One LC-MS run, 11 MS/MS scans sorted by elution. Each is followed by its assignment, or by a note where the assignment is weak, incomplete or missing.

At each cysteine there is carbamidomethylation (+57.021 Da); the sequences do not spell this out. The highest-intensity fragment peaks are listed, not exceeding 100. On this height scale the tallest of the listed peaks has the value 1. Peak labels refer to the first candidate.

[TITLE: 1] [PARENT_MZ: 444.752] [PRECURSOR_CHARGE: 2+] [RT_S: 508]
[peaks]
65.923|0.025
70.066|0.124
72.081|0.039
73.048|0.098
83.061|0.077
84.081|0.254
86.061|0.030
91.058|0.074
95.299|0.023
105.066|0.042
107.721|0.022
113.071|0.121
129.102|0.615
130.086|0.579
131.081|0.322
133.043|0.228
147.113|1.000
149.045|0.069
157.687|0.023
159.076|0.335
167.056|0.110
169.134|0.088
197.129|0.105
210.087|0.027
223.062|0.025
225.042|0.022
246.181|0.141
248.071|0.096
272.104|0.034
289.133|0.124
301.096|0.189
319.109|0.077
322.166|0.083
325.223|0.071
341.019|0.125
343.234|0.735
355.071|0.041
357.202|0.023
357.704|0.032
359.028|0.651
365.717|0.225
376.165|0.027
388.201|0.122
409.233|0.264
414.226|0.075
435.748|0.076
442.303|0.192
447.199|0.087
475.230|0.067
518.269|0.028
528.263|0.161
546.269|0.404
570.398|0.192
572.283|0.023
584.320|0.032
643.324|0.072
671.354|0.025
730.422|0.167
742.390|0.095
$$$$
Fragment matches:
m/z 70.07: imm. P
m/z 72.08: imm. V
m/z 84.08: imm. K-NH3
m/z 129.10: y1-H2O
m/z 130.09: y1-NH3
m/z 131.08: a2
m/z 133.04: imm. C(cam)
m/z 147.11: y1
m/z 159.08: b2
m/z 169.13: internal VP-CO
m/z 197.13: internal VP
m/z 246.18: y2
m/z 248.07: internal SC
m/z 289.13: internal CK
m/z 301.10: b3-H2O
m/z 319.11: b3
m/z 322.17: b6^2
m/z 325.22: y3-H2O
m/z 343.23: y3
m/z 357.20: y6-NH3^2
m/z 365.72: y6^2
m/z 376.17: internal SCK
m/z 388.20: internal CKV
m/z 409.23: y7^2
m/z 435.75: precursor-H2O^2
m/z 442.30: y4
m/z 447.20: b4
m/z 475.23: internal SCKV
m/z 528.26: b5-H2O
m/z 546.27: b5
m/z 570.40: y5
m/z 643.32: b6
m/z 730.42: y6
m/z 742.39: b7
Ranked matches:
1. ASCKVPVK: 99%
Elemental formula: C38H69N11O11S; Matched intensity: 80%; Observed mass: 887.489 Da

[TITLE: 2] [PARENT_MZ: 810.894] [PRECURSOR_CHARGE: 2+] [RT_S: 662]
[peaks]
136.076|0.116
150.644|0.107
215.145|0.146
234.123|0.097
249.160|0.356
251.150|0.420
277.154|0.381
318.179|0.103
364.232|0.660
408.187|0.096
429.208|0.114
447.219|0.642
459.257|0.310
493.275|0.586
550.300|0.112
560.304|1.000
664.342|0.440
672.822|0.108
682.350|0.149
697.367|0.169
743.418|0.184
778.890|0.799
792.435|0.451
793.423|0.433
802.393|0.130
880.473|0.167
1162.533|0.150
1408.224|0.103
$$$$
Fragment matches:
m/z 136.08: imm. Y
m/z 249.16: a2
m/z 277.15: b2
m/z 447.22: b4-H2O
m/z 459.26: y5
m/z 672.82: y13^2
m/z 743.42: y8
m/z 778.89: precursor-CH4SO^2
m/z 880.47: y9
m/z 1162.53: b10
Ranked matches:
1. YLTSEM[Oxidation]HGARPGASK: 90%
Elemental formula: C68H109N21O23S; Matched intensity: 38%; Observed mass: 1619.773 Da

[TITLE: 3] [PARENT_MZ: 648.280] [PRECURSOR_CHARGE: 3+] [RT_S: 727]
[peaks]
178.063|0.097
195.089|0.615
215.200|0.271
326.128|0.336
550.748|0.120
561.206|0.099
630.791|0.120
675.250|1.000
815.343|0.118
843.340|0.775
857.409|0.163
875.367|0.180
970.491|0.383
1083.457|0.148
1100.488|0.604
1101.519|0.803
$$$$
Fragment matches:
m/z 550.75: y11^2
m/z 561.21: b4
m/z 675.25: b5
m/z 815.34: a7
m/z 843.34: b7
m/z 1083.46: y11-NH3
m/z 1100.49: y11
Ranked matches:
1. RECDNPAPQNGGASCPGR: 60%
2. something unlisted: 40%
Observed mass: 1941.818 Da

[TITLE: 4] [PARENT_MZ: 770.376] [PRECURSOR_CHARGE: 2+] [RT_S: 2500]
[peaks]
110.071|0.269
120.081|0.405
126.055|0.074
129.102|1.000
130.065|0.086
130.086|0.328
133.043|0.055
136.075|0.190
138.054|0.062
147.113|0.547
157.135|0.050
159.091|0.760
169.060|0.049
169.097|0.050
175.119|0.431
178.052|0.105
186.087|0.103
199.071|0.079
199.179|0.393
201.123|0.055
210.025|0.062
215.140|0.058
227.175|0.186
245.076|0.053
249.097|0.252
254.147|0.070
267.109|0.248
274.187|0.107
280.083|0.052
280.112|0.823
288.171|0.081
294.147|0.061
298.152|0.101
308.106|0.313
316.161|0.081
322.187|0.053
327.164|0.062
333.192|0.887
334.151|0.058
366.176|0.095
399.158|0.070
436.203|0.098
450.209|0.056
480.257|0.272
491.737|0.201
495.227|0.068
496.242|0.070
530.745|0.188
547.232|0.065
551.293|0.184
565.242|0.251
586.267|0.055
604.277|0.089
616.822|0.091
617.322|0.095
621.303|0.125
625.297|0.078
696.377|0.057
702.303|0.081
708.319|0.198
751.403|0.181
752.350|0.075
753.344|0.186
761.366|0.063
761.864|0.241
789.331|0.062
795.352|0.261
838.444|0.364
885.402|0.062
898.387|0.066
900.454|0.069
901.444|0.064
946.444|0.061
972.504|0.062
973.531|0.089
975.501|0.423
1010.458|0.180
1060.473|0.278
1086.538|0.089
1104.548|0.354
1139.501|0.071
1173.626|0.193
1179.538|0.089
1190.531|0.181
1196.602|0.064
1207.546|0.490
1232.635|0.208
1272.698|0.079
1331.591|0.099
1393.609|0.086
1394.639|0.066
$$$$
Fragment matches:
m/z 110.07: imm. H
m/z 120.08: imm. F
m/z 129.10: y1-H2O
m/z 130.09: y1-NH3
m/z 133.04: a1
m/z 147.11: y1
m/z 159.09: imm. W
m/z 201.12: internal SL
m/z 249.10: internal EH-H2O
m/z 267.11: internal EH
m/z 280.11: a2
m/z 308.11: b2
m/z 316.16: y2-NH3
m/z 333.19: y2
m/z 334.15: internal FW
m/z 436.20: b3
m/z 480.26: y3
m/z 495.23: b8^2
m/z 530.75: b9^2
m/z 547.23: b4-H2O
m/z 551.29: y4
m/z 565.24: b4
m/z 604.28: b10^2
m/z 616.82: y10^2
m/z 617.32: y10^2 13C
m/z 702.30: b5
m/z 751.40: y6
m/z 761.37: precursor-H2O^2
m/z 761.86: precursor-NH3^2
m/z 789.33: b6
m/z 838.44: y7
m/z 975.50: y8
m/z 1060.47: b9
m/z 1086.54: y9-H2O
m/z 1104.55: y9
m/z 1190.53: b10-NH3
m/z 1207.55: b10
m/z 1232.64: y10
m/z 1393.61: b11
Ranked matches:
1. CFKEHSSLAFWK: 99%
Elemental formula: C72H102N18O18S; Matched intensity: 66%; Observed mass: 1538.737 Da

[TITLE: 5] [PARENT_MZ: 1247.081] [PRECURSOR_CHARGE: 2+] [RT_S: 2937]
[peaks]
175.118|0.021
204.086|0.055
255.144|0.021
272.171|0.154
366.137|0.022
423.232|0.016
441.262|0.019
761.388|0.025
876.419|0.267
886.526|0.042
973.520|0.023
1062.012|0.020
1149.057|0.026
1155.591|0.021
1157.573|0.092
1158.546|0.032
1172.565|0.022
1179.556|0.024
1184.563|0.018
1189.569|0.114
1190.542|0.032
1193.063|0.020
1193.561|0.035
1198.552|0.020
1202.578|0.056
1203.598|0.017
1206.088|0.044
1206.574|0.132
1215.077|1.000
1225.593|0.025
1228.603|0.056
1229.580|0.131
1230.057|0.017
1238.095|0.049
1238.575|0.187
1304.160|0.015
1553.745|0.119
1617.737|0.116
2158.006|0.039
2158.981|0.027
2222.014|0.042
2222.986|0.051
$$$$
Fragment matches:
m/z 175.12: y1
m/z 255.14: y2-NH3
m/z 272.17: y2
m/z 761.39: b6
m/z 876.42: b7
m/z 1157.57: y19-CH4SO^2
m/z 1189.57: y19^2
m/z 1215.08: precursor-CH4SO^2
m/z 1238.58: precursor-NH3^2
m/z 1553.75: y13-CH4SO
m/z 1617.74: y13
Ranked matches:
1. DQTIRFDHVITNM[Oxidation]NNNYEPR: 90%
Elemental formula: C105H161N33O36S; Matched intensity: 65%; Observed mass: 2492.147 Da

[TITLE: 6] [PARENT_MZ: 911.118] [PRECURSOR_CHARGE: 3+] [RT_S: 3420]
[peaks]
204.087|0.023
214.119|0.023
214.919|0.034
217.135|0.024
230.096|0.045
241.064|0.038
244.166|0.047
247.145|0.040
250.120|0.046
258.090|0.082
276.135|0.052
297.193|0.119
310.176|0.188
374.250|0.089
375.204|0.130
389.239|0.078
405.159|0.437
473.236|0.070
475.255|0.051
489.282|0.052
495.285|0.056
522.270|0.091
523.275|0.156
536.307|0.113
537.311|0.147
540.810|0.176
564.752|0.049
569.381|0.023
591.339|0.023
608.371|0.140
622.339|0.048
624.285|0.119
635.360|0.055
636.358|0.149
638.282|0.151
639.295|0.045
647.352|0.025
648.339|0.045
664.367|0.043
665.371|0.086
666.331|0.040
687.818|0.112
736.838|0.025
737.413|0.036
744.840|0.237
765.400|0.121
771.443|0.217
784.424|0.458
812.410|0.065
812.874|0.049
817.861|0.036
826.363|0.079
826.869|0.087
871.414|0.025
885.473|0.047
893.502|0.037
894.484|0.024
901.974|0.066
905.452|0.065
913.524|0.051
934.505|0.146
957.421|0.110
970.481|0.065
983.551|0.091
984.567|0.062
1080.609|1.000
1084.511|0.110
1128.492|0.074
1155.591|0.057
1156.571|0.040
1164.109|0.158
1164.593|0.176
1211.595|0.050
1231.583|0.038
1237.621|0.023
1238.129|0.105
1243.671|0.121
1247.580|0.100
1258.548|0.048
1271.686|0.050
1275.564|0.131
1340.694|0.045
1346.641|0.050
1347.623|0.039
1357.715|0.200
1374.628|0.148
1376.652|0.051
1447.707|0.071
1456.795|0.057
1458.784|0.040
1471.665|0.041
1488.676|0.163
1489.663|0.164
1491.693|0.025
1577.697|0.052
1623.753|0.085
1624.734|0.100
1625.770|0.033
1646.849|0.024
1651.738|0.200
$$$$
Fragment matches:
m/z 214.12: internal VN
m/z 230.10: a2
m/z 247.15: internal FV
m/z 258.09: b2
m/z 297.19: internal PAK
m/z 310.18: y2
m/z 405.16: b3
m/z 473.24: y3
m/z 475.26: internal PTLY
m/z 540.81: y9^2
m/z 564.75: b10^2
m/z 622.34: y10^2
m/z 638.28: b11^2
m/z 687.82: b12^2
m/z 744.84: b13^2
m/z 784.42: y6
m/z 817.86: b14-NH3^2
m/z 826.36: b14^2
m/z 826.87: b14^2 13C
m/z 905.45: precursor-NH3^3
m/z 957.42: b8
m/z 983.55: y8
m/z 1080.61: y9
m/z 1128.49: b10
m/z 1155.59: y20-NH3^2
m/z 1164.11: y20^2
m/z 1211.60: b21^2
m/z 1237.62: y21^2
m/z 1243.67: y10
m/z 1258.55: b11-NH3
m/z 1275.56: b11
m/z 1340.69: y11-NH3
m/z 1357.72: y11
m/z 1374.63: b12
m/z 1456.80: y12
m/z 1471.67: b13-NH3
m/z 1488.68: b13
m/z 1651.74: b14
Ranked matches:
1. CPFPSRPDNGFVNYPAKPTLYYK: 98%
Elemental formula: C128H183N31O34S; Matched intensity: 55%; Observed mass: 2730.332 Da

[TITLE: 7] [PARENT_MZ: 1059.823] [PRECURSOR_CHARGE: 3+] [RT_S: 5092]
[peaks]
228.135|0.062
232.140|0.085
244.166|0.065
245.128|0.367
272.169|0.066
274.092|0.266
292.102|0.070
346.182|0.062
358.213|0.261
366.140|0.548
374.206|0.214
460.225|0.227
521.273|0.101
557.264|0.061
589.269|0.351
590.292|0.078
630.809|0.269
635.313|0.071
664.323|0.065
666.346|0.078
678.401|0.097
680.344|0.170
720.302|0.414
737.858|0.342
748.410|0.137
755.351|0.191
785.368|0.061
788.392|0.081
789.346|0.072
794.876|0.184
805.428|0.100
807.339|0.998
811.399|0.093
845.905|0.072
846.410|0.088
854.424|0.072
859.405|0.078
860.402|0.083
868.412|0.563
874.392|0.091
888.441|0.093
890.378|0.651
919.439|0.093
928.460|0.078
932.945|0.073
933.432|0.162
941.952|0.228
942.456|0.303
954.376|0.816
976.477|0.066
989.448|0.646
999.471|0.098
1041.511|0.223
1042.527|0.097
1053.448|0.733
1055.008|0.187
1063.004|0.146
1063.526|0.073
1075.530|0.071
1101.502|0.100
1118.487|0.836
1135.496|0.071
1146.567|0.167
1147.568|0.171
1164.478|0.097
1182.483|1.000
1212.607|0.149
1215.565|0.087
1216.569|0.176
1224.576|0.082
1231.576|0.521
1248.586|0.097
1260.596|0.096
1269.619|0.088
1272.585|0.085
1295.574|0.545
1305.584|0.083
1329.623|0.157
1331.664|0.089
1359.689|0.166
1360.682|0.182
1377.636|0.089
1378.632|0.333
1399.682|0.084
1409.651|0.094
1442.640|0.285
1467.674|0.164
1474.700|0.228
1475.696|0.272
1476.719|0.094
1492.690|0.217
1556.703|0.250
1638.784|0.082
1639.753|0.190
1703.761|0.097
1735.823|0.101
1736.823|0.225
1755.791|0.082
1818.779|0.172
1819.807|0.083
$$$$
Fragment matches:
m/z 228.14: internal NL
m/z 232.14: y2
m/z 245.13: b2
m/z 346.18: y3
m/z 358.21: b3
m/z 374.21: internal PLY
m/z 460.23: y4
m/z 521.27: b4
m/z 589.27: y5
m/z 630.81: b11^2
m/z 635.31: b5
m/z 680.34: b12^2
m/z 720.30: y6
m/z 737.86: b13^2
m/z 748.41: b6
m/z 788.39: b7-NH3
m/z 789.35: y7-H2O
m/z 805.43: b7
m/z 807.34: y7
m/z 811.40: b14^2
m/z 859.41: b15-H2O^2
m/z 868.41: b15^2
m/z 890.38: y8-CH4SO
m/z 932.95: b16-H2O^2
m/z 933.43: b16-NH3^2
m/z 941.95: b16^2
m/z 942.46: b16^2 13C
m/z 954.38: y8
m/z 989.45: y9-CH4SO
m/z 1053.45: y9
m/z 1063.00: b18^2
m/z 1118.49: y10-CH4SO
m/z 1146.57: b10
m/z 1147.57: b10 13C
m/z 1164.48: y10-H2O
m/z 1182.48: y10
m/z 1231.58: y11-CH4SO
m/z 1260.60: b11
m/z 1295.57: y11
m/z 1359.69: b12
m/z 1360.68: b12 13C
m/z 1378.63: y12-CH4SO
m/z 1442.64: y12
m/z 1474.70: b13
m/z 1475.70: b13 13C
m/z 1492.69: y13-CH4SO
m/z 1556.70: y13
m/z 1639.75: y14-CH4SO
m/z 1703.76: y14
m/z 1735.82: b15
m/z 1818.78: y15
Ranked matches:
1. FPLYNLGFGHNVDFNFLEVM[Oxidation]SMENNGR: 99%
Elemental formula: C143H205N37O42S2; Matched intensity: 73%; Observed mass: 3176.447 Da

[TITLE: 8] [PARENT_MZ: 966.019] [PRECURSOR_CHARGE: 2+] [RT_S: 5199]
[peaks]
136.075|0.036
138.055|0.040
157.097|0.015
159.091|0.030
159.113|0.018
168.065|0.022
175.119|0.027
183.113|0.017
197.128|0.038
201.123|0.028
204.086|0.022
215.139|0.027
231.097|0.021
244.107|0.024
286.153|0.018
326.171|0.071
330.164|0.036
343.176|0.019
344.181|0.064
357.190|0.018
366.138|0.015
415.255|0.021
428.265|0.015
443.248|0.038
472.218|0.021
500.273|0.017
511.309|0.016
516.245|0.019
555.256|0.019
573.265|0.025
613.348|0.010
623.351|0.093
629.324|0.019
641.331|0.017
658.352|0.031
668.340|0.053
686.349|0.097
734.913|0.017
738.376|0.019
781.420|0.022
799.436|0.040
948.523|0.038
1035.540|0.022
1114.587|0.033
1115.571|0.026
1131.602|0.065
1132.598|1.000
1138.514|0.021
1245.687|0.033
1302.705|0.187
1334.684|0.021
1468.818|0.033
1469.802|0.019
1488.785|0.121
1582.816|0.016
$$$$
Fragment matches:
m/z 159.09: imm. W
m/z 175.12: y1
m/z 183.11: internal TV-H2O
m/z 197.13: b2-H2O
m/z 201.12: internal TV
m/z 215.14: b2
m/z 231.10: internal TE
m/z 244.11: internal WG
m/z 286.15: internal VW
m/z 326.17: b3-H2O
m/z 330.16: internal TEV
m/z 343.18: internal VWG
m/z 344.18: b3
m/z 357.19: internal WGI
m/z 415.26: a4
m/z 443.25: b4
m/z 472.22: internal EVWG
m/z 516.25: internal TEVW
m/z 623.35: y5
m/z 629.32: b5
m/z 658.35: a6
m/z 668.34: b6-H2O
m/z 686.35: b6
m/z 738.38: y6
m/z 781.42: b7-H2O
m/z 799.44: b7
m/z 1035.54: y9
m/z 1114.59: y10-H2O
m/z 1115.57: y10-NH3
m/z 1132.60: y10
m/z 1245.69: y11
m/z 1302.71: y12
m/z 1488.79: y13
Ranked matches:
1. ITEVWGIPSPIDTVFTR: 99%
Elemental formula: C90H139N21O26; Matched intensity: 82%; Observed mass: 1930.023 Da

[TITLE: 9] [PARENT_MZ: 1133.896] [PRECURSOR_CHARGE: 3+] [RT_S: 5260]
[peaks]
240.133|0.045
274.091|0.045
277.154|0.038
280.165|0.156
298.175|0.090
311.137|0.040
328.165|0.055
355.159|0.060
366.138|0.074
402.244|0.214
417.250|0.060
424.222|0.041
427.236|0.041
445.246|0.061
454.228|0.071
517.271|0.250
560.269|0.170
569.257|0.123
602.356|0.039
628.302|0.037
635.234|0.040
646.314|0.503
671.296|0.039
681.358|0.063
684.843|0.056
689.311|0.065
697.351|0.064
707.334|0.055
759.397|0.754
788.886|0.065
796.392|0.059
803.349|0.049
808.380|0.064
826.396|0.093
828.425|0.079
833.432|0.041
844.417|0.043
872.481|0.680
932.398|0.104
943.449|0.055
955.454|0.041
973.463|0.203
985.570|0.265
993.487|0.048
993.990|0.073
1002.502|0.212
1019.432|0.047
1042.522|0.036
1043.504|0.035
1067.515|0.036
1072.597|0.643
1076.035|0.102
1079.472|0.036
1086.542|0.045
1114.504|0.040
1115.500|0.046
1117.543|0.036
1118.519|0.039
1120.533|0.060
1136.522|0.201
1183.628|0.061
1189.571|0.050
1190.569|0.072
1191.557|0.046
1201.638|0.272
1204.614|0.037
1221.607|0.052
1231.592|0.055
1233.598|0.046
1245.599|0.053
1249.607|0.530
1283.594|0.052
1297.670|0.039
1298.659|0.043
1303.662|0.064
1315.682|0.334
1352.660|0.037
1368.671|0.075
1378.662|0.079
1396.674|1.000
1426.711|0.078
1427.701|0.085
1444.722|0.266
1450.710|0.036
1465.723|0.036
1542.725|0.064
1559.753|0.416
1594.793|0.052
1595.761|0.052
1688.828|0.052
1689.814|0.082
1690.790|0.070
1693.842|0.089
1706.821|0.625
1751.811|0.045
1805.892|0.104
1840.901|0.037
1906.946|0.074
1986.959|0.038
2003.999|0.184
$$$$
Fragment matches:
m/z 240.13: b2
m/z 277.15: internal YL
m/z 280.17: internal PTV-H2O
m/z 298.18: internal PTV
m/z 311.14: internal FY
m/z 355.16: b3
m/z 402.24: y3
m/z 424.22: internal FYL
m/z 445.25: internal FPTV
m/z 454.23: b4
m/z 517.27: y4
m/z 560.27: internal PTVFD
m/z 569.26: b5
m/z 628.30: y5-H2O
m/z 646.31: y5
m/z 689.31: internal PTVFDE
m/z 697.35: b6
m/z 759.40: y6
m/z 788.89: b13-H2O^2
m/z 808.38: b7-H2O
m/z 826.40: b7
m/z 872.48: y7
m/z 955.45: b8-H2O
m/z 973.46: b8
m/z 985.57: y8
m/z 993.49: y17-H2O^2
m/z 993.99: y17-NH3^2
m/z 1002.50: y17^2
m/z 1067.52: y18-NH3^2
m/z 1072.60: y9
m/z 1076.04: y18^2
m/z 1118.52: b9-H2O
m/z 1136.52: b9
m/z 1183.63: y10-H2O
m/z 1201.64: y10
m/z 1221.61: a10
m/z 1231.59: b10-H2O
m/z 1249.61: b10
m/z 1297.67: y11-H2O
m/z 1298.66: y11-NH3
m/z 1315.68: y11
m/z 1368.67: b23-H2O^2
m/z 1378.66: b11-H2O
m/z 1396.67: b11
m/z 1426.71: y12-H2O
m/z 1427.70: y12-NH3
m/z 1444.72: y12
m/z 1542.73: y13-NH3
m/z 1559.75: y13
m/z 1693.84: b14
m/z 1706.82: y14
m/z 1805.89: y15
m/z 1840.90: b15
m/z 1906.95: y16
m/z 1986.96: y17-NH3
m/z 2004.00: y17
Ranked matches:
1. [Gln->pyro-Glu]-QKDVDKEFYLFPTVFDENESLLLEDNIR: 99%
Elemental formula: C155H231N35O51; Matched intensity: 82%; Observed mass: 3398.666 Da

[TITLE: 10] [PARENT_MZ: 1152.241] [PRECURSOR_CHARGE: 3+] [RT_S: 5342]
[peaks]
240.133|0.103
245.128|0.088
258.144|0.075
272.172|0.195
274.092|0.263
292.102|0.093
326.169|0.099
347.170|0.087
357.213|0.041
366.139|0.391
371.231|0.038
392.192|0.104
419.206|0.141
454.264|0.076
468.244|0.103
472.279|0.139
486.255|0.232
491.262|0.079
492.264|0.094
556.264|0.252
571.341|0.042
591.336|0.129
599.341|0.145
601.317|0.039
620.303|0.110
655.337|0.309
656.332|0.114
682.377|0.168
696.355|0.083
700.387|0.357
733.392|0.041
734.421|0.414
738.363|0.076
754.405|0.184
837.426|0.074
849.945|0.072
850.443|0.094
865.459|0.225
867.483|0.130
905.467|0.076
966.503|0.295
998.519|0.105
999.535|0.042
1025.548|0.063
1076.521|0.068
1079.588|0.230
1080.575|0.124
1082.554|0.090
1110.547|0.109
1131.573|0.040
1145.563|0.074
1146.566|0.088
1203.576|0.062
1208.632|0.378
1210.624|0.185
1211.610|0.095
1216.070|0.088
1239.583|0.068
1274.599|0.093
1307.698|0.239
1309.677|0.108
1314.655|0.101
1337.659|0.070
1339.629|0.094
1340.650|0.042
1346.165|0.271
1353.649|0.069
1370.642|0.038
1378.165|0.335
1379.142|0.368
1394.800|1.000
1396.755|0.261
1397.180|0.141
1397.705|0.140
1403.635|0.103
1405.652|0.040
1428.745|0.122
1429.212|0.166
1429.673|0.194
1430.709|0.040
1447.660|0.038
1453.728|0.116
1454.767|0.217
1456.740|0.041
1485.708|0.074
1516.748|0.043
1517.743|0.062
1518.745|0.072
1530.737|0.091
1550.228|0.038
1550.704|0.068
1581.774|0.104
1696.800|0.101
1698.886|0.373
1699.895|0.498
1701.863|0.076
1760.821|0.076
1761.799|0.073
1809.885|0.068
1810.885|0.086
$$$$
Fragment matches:
m/z 272.17: y2
m/z 326.17: internal PEV
m/z 357.21: b3
m/z 371.23: internal KEL
m/z 419.21: y3
m/z 468.24: b4-H2O
m/z 472.28: internal KELT
m/z 486.26: b4
m/z 491.26: y8-NH3^2
m/z 492.26: y4-CH4SO
m/z 556.26: y4
m/z 571.34: a5
m/z 591.34: y5-CH4SO
m/z 599.34: b5
m/z 655.34: y5
m/z 682.38: b6-H2O
m/z 696.36: internal PEVLQE
m/z 700.39: b6
m/z 754.41: y6
m/z 867.48: y7
m/z 905.47: b15^2
m/z 998.52: y8
m/z 1025.55: b9
m/z 1082.55: b18-NH3^2
m/z 1145.56: y9
m/z 1146.57: precursor-NH3^3
m/z 1274.60: y10
m/z 1346.17: y22-CH4SO^2
m/z 1378.17: y22^2
m/z 1403.64: y11
m/z 1516.75: y12
m/z 1517.74: y12 13C
m/z 1518.75: b25^2
m/z 1581.77: y13-CH4SO
m/z 1696.80: y14-CH4SO
m/z 1760.82: y14
m/z 1809.89: y15-CH4SO
m/z 1810.89: y15-CH4SO 13C
Ranked matches:
1. VEKELTPEVLQEWLDELEEM[Oxidation]MLVVHM[Oxidation]PR: 90%
2. VEKELTPEVLQEWLDELEEMM[Oxidation]LVVHM[Oxidation]PR: 5%
Same sequence; the site is what is uncertain.
Elemental formula: C152H244N36O49S3; Matched intensity: 34%; Observed mass: 3453.701 Da

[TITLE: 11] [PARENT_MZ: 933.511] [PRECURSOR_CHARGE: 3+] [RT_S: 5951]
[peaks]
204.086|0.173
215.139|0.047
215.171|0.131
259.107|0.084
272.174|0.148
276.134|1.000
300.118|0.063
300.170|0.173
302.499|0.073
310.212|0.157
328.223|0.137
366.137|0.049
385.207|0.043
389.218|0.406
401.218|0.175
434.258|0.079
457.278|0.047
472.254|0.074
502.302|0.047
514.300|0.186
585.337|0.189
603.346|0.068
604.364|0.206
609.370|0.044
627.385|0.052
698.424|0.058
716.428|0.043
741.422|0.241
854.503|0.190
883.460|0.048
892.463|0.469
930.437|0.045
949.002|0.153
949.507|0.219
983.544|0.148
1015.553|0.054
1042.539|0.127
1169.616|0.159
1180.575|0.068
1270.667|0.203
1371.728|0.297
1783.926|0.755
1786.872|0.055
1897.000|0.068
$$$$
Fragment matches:
m/z 215.14: internal LT
m/z 259.11: b2-NH3
m/z 272.17: internal LW-CO
m/z 276.13: b2
m/z 300.12: internal PDS
m/z 300.17: internal LW
m/z 310.21: internal ILT-H2O
m/z 328.22: internal ILT
m/z 389.22: b3
m/z 401.22: internal TLW
m/z 434.26: y4
m/z 502.30: b4
m/z 514.30: internal LTLW
m/z 585.34: b5-H2O
m/z 603.35: b5
m/z 604.36: y6
m/z 698.42: b6-H2O
m/z 716.43: b6
m/z 741.42: y7
m/z 854.50: y8
m/z 883.46: y16-H2O^2
m/z 892.46: y16^2
m/z 949.00: y17^2
m/z 949.51: y17^2 13C
m/z 983.54: y9
m/z 1169.62: y10
m/z 1270.67: y11
m/z 1371.73: y12
m/z 1783.93: y16
m/z 1897.00: y17
Ranked matches:
1. FQILTLWLPDSLTTWEIHGLSLSK: 99%
Elemental formula: C133H204N30O36; Matched intensity: 86%; Observed mass: 2797.511 Da

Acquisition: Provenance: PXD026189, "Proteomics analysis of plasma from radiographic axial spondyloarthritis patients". Organism: Homo sapiens. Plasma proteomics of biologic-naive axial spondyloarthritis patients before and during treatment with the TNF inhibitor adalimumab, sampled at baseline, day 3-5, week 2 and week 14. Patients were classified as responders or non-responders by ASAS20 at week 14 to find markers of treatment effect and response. Experimental condition: material: depleted plasma; treatment: adalimumab; clinical group: axial spondyloarthritis, non-responder. The sample was digested using trypsin. Run on Q Exactive HF.